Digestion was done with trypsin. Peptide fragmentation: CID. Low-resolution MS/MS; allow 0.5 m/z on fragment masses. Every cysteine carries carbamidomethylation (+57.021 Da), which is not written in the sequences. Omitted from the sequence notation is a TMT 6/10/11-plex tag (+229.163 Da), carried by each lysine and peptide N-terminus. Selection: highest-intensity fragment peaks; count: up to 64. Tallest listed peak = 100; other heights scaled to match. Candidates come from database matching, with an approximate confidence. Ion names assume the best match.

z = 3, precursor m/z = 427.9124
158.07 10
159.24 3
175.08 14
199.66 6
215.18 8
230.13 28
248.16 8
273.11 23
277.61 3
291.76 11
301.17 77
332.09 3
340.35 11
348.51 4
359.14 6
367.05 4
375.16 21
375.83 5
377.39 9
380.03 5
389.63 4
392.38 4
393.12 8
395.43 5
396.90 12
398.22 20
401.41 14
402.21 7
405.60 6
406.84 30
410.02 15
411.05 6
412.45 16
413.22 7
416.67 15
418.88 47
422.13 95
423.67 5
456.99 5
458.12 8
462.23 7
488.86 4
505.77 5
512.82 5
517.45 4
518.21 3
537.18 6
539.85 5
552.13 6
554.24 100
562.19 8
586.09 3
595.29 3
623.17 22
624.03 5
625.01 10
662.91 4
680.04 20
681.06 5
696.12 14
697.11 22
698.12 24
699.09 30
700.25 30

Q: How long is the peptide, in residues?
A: Number of residues: 10.

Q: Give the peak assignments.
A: 158.07 is y1-NH3, 175.08 is y1, 248.16 is b2^2, 291.76 is b3^2, 359.14 is y3, 367.05 is b1, 377.39 is b5^2, 412.45 is b6^2, 422.13 is prec-H2O^3, 458.12 is y4 or y9^2, 462.23 is b7^2, 554.24 is a3 or b9^2, 696.12 is b4

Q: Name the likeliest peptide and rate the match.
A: HQSNGAVIAR, 0.98

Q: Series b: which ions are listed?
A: b1, b2, b3, b4, b5, b6 and b7.

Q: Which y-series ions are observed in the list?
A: y1 and y3.

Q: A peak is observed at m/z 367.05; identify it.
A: The ion b1 accounts for m/z 367.05: the first residue (H), charge 1+.

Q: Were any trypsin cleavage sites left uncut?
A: None.